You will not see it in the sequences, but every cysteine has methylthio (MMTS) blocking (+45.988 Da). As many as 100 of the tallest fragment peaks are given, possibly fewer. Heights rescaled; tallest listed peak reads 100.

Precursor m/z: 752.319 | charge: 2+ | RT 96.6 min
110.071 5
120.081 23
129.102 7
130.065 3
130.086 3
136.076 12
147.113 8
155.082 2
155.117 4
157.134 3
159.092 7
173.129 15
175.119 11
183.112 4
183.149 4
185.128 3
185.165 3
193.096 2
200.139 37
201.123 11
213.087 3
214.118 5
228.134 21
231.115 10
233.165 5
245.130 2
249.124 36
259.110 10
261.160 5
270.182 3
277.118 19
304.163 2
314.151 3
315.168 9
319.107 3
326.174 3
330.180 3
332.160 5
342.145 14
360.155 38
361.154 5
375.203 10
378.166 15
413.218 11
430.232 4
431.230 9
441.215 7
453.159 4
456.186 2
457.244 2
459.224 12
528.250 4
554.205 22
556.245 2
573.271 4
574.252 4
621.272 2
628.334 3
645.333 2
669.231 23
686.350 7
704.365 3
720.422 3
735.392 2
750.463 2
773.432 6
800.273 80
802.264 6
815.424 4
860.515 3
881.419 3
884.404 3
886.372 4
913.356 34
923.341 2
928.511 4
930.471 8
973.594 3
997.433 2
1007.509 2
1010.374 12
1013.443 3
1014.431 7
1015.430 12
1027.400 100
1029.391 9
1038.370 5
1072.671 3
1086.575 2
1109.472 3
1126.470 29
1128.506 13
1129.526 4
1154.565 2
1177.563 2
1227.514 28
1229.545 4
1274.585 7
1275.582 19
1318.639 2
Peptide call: EFTVNIMDTCER
Confidence in the match: 0.99
Other contenders: none
PTMs: only the fixed ones
Molecular formula: C61H98N16O22S3
Theoretical neutral mass: 1502.6204 Da
Share of listed intensity explained: 64%
Bonds covered: 10 of 11
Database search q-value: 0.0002
Source protein: DnaJ homolog subfamily A member 3, mitochondrial (Dnaja3, A6K4R9)
Location: 227-238
Residues whose order the peaks leave open: E1-F2
Matched peaks: 175.119 = y1, 304.163 = y2, 453.159 = y3, 554.205 = y4, 669.231 = y5, 800.273 = y6, 913.356 = y7, 1027.400 = y8, 1126.470 = y9, 1227.514 = y10, 277.118 = b2, 378.166 = b3, 704.365 = b6, 1010.374 = y8-NH3, 259.110 = b2-H2O, 360.155 = b3-H2O, 459.224 = b4-H2O, 573.271 = b5-H2O, 574.252 = b5-NH3, 686.350 = b6-H2O, 249.124 = a2, 173.129 = internal TV-CO, 183.112 = internal TV-H2O, 200.139 = internal NI-CO, 201.123 = internal TV, 214.118 = internal VN, 228.134 = internal NI, 245.130 = internal IM, 315.168 = internal TVN, 120.081 = immonium F

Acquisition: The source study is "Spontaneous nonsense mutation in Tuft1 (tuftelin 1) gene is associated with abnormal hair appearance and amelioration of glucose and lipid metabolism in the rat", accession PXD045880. The analysed material came from Rattus norvegicus. Recorded for this sample: strain: BXH6 recombinant inbred; material: liver; genotype: wild type. Peptides were produced with trypsin as the protease. Note that the data were acquired on Orbitrap Exploris 480 with HCD fragmentation.